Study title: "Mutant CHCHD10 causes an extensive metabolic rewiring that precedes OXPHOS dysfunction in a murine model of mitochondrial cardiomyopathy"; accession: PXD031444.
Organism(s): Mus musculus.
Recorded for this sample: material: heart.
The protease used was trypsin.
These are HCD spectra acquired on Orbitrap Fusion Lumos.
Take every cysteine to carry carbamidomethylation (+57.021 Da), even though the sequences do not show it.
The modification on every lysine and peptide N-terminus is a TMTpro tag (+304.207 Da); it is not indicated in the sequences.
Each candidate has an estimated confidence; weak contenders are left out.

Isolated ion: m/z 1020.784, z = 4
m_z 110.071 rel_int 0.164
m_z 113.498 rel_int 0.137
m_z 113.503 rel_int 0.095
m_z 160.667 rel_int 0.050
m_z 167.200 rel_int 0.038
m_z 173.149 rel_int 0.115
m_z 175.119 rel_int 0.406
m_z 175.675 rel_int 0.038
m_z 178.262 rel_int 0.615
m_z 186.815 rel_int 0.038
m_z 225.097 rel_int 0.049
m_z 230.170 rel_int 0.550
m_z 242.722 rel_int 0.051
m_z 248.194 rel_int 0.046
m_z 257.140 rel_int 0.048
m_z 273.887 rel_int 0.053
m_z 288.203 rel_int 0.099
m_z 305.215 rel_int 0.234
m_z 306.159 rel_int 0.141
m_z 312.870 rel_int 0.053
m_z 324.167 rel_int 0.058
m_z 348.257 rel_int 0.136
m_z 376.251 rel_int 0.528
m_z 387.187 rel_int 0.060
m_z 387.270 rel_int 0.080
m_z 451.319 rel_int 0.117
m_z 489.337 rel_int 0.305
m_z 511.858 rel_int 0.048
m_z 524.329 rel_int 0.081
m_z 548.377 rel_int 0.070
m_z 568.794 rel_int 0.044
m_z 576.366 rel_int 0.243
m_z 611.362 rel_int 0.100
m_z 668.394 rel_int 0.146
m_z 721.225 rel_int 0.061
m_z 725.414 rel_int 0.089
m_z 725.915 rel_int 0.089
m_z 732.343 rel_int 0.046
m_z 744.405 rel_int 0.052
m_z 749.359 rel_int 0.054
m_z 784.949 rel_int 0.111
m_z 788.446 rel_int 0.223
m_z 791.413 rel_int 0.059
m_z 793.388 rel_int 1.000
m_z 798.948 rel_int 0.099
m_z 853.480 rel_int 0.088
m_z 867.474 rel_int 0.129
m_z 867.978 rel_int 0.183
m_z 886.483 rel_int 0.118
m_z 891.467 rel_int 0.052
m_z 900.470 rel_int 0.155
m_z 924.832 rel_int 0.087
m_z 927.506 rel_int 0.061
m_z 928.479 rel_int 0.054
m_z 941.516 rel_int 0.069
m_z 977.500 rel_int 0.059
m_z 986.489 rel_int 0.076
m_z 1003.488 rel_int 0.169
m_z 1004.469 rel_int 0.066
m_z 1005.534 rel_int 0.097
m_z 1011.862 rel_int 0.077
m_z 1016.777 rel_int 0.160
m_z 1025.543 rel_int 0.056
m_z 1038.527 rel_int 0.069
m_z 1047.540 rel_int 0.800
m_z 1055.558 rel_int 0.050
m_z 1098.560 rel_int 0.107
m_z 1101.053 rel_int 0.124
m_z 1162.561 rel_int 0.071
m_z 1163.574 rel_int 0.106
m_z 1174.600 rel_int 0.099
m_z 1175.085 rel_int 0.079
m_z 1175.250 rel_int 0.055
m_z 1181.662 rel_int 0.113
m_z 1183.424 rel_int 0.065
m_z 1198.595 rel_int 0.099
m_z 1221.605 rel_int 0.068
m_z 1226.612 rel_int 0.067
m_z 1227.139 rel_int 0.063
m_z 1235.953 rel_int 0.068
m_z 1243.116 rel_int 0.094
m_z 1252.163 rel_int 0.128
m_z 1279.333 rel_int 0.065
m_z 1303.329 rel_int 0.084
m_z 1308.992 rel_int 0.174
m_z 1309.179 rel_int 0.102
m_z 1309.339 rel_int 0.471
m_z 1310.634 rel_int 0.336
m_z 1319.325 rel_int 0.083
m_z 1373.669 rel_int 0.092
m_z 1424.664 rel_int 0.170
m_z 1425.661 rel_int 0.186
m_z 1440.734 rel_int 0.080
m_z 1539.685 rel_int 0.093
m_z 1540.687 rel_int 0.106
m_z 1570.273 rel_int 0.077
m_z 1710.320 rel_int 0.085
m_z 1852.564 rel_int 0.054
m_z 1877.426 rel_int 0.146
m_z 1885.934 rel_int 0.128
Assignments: 175.119 -> y1 +R | 288.203 -> y2 +I | 387.270 -> y3 +V | 524.329 -> y4 +H | 611.362 -> y5 +S | 900.470 -> y8 +GTM | 1047.540 -> y9 +F | 1162.561 -> y10 +D | 1424.664 -> y12 +DF | 1539.685 -> y13 +D | 986.489 -> y14 2+ +K | 376.251 -> b1 +A | 489.337 -> b2 +I | 576.366 -> b3 +S | 788.446 -> b5 +PD | 668.394 -> b7 2+ +KD | 725.414 -> b8 2+ +N | 798.948 -> b9 2+ +F | 867.474 -> b10 2+ +H | 1005.534 -> b12 2+ +FE | 1011.862 -> b18 3+ | 977.500 -> y14-H2O 2+ | 348.257 -> a1 | 548.377 -> a3 | 324.167 -> int(SHV) | 110.071 -> immonium H | 305.215 -> cleaved tag | 725.915 -> b8 2+ iso1 | 867.978 -> b10 2+ iso1 | 1425.661 -> y12 iso1 | 1540.687 -> y13 iso1
Call: AISPDKDNFHFEVKDDFDFGTMSHVIR (high)
Mods: only the fixed ones; Molecular formula: C166[13C]21H282N40[15N]6O53S; Monoisotopic mass: 4079.1033 Da; Cleavages seen: 20 of 26; From protein: NAD(P) transhydrogenase, mitochondrial (Nnt, Q61941); Protein's organism: Mus musculus; Measured neutral mass: 4079.107 Da